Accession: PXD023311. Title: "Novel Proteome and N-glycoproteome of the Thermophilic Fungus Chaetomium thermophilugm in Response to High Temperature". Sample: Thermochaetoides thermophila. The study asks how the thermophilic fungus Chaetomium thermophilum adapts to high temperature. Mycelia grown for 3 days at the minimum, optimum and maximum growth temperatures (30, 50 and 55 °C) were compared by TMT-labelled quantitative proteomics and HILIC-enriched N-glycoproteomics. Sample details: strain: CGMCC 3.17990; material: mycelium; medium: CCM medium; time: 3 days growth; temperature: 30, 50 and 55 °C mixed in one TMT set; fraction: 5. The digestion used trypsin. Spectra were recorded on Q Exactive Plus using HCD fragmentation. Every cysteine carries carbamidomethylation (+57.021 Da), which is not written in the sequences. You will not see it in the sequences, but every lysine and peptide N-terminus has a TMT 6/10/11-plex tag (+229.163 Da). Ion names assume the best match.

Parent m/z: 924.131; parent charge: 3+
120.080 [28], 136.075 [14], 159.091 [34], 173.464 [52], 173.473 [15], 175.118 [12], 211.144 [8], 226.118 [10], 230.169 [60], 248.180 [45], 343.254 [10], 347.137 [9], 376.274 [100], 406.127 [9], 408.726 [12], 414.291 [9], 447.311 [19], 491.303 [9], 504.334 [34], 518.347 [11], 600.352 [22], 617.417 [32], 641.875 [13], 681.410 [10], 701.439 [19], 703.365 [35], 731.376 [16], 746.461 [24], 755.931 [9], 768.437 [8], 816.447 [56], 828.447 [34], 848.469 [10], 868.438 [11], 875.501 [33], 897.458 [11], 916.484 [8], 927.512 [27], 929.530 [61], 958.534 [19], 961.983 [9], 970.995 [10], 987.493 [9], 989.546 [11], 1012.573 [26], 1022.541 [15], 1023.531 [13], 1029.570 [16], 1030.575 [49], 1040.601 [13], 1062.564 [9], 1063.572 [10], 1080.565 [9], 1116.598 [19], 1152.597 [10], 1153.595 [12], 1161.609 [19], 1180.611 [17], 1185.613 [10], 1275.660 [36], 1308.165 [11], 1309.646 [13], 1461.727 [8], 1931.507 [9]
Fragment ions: y1+ +K 376.274; y2+ +Q 504.334; y3+ +L 617.417; y4+ +E 746.461; y5+ +E 875.501; y6+ +M[Oxidation] 1022.541; y8+ +SA 1180.611; y9+ +E 1309.646; b1+ +L 343.254; b2+ +A 414.291; b4+ +CE 703.365; b5+ +I 816.447; b6+ +L 929.530; b7+ +T 1030.575; b8+ +M 1161.609; b9+ +N 1275.660; b10+ +W 1461.727; y6-CH4SO+ 958.534; y7-CH4SO+ 1029.570; b7-H2O+ 1012.573; int TMN 347.137; int M[Oxidation]EE 406.127; imm W 159.091; intact tag 230.169
Rank 1: LACEILTMNWESAM[Oxidation]EELQK - 99%
Matched intensity: 55% | Bond coverage: 16 of 18 | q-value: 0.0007 | Taxon: Chaetomium thermophilum